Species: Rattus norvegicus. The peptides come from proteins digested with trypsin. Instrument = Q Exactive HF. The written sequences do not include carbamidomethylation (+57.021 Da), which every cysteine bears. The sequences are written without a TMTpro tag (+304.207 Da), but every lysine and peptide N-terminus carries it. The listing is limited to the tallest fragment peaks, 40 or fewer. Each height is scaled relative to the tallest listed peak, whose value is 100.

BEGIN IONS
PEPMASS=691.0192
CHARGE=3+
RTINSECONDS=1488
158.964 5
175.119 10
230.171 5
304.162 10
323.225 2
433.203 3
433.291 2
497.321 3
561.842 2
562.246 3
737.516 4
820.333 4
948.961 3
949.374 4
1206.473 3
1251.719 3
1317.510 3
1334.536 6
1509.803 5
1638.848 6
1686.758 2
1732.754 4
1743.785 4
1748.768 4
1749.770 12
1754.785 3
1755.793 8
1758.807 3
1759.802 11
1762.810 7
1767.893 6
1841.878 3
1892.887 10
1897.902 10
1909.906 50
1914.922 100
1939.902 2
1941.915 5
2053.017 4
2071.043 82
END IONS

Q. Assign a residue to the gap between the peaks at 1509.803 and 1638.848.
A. The difference is 129.045, which corresponds to glutamate (E), residue mass 129.043.

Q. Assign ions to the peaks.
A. y1 at 175.12, y2 at 304.16, y3 at 433.20, y4 at 562.25, y6 at 820.33, y7 at 949.37, y9 at 1206.47, y10 at 1334.54, b1 at 737.52, b2^2+ at 433.29, b3^2+ at 497.32, b4^2+ at 561.84, b5 at 1251.72, b7 at 1509.80, b8 at 1638.85, b9 at 1767.89, b10^2+ at 948.96, y10-NH3 at 1317.51, precursor at 2071.04

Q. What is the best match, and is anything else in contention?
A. KQQEEEEEEER
Estimated probability: 0.99

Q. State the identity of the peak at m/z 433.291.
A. Identity of m/z 433.291: b2^2+ - the first 2 residues (KQ), charge 2+.